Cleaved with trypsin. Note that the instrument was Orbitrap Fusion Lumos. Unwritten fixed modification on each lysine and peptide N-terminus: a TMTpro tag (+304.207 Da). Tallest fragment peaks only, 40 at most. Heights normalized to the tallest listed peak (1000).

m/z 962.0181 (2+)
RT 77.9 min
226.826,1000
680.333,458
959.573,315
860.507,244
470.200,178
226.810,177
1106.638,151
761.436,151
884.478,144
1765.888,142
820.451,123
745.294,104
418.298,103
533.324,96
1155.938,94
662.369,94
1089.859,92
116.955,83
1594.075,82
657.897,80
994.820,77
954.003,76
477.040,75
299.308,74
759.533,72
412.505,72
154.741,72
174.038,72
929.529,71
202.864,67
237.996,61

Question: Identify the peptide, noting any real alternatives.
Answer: IDEVVVFHPLGEQH (confidence 0.99)

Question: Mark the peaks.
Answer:
418.30	b1
470.20	y4
533.32	b2
662.37	b3
680.33	y6
761.44	b4
820.45	b12++
860.51	b5
884.48	b13++
959.57	b6
1106.64	b7

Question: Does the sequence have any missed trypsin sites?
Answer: None present.

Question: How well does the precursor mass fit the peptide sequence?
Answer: The computed m/z is 962.0184; the error is therefore -0.3 ppm.